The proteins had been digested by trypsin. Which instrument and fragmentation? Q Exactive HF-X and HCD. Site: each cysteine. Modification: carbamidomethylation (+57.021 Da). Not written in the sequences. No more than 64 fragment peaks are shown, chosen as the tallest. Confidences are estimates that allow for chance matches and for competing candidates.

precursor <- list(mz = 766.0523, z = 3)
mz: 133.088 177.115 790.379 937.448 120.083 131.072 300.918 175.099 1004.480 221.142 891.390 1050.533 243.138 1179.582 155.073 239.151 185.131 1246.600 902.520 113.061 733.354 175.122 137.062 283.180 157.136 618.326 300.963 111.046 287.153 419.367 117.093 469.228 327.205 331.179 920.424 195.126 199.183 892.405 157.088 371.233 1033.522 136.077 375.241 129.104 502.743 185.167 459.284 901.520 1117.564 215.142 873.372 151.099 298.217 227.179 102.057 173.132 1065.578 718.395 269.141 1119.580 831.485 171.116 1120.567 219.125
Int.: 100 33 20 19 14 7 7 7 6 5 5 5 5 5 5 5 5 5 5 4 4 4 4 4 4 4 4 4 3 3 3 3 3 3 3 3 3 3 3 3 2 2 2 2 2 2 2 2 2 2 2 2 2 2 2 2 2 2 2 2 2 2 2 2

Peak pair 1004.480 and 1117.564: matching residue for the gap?
Here the gap is 113.084, a match for leucine or isoleucine (L/I) with its residue mass of 113.084.

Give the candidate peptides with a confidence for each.
1. ALGFGSDDQILEIFGDNESLR (0.99)

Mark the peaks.
* 102.057 = imm(E)
* 120.083 = imm(F)
* 157.136 = a2
* 175.122 = y1
* 185.131 = b2
* 375.241 = y3
* 469.228 = y8++
* 618.326 = y5
* 733.354 = y6
* 790.379 = y7
* 873.372 = b9-H2O
* 891.390 = b9
* 920.424 = y8-NH3
* 937.448 = y8
* 1004.480 = b10
* 1050.533 = y9
* 1117.564 = b11
* 1179.582 = y10
* 1246.600 = b12